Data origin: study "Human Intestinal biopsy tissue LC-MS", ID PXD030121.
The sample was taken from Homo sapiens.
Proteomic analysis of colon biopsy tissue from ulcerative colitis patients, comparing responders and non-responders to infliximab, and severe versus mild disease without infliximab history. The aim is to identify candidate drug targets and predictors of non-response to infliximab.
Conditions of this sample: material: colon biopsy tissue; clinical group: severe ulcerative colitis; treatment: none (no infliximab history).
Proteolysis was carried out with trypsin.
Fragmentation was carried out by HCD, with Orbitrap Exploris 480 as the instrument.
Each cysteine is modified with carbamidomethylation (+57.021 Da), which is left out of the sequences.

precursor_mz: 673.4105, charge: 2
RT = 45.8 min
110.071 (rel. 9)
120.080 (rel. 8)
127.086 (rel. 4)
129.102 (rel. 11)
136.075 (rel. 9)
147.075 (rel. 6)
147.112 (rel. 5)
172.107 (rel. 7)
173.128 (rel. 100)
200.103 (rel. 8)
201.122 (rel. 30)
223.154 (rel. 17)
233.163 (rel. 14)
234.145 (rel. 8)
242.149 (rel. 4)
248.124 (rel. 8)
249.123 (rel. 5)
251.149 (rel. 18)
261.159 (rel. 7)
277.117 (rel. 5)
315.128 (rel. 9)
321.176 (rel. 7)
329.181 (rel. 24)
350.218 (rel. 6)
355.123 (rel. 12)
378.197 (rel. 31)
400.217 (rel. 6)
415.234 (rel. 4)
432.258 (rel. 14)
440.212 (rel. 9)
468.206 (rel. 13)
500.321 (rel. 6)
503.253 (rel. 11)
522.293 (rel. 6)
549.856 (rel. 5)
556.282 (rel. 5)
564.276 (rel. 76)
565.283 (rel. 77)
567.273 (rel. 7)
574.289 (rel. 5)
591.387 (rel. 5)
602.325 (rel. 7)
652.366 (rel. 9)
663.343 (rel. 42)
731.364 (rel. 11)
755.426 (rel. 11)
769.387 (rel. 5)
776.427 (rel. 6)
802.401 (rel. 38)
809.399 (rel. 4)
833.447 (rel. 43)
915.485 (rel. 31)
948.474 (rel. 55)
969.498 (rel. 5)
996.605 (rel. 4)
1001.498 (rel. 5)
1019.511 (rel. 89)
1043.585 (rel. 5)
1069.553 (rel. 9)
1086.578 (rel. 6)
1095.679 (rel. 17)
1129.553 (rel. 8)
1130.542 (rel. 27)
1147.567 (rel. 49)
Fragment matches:
  147.075 y1 +Q
  248.124 y2 +T
  755.426 y7
  996.605 y9 +LK
  1095.679 y10 +V
  251.149 b2 +HI
  350.218 b3 +V
  591.387 b5 +LK
  500.321 b9++
  549.856 b10++ +V
  329.181 y3-H2O
  223.154 a2
  110.071 immonium H
ID: HIVLKPPTIVTQ (possible)